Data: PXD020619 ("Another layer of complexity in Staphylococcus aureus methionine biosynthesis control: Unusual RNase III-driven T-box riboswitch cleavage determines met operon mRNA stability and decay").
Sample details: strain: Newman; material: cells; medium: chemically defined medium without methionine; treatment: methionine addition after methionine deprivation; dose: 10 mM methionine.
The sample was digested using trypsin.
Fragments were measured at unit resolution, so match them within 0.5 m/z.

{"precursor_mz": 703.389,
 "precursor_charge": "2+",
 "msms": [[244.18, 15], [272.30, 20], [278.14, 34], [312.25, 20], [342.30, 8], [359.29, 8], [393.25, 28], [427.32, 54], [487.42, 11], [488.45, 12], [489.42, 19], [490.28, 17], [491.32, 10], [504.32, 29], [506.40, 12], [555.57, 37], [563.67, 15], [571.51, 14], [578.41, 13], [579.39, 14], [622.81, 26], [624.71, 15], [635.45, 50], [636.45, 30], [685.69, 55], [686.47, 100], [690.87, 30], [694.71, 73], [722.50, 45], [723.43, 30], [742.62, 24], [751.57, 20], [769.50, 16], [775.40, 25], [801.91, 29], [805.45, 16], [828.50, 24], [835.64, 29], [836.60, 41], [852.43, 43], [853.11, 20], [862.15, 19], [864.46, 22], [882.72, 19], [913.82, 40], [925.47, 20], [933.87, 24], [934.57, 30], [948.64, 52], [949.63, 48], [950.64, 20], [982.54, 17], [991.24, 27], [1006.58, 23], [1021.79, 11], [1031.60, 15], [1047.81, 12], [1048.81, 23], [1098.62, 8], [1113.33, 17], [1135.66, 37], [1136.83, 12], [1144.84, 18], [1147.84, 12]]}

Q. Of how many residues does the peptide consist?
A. A total of 14 residues.

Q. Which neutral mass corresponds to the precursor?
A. That works out to 1404.763 Da: (m/z − 1.00728) × 2.

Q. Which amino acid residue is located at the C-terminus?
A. That is lysine (K).

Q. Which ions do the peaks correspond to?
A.
m/z 694.71: precursor-H2O++
m/z 948.64: y10
m/z 635.45: y7
m/z 722.50: y8
m/z 835.64: y9
m/z 828.50: b8
m/z 571.51: b5
m/z 578.41: y6
m/z 1047.81: y11
m/z 359.29: b3
m/z 1098.62: b11-NH3
m/z 342.30: b3-NH3

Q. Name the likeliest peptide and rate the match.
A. MNIVLLSGSTVGSK
Reliability: 99%
Competing matches: none

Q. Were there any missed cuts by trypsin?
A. It has none.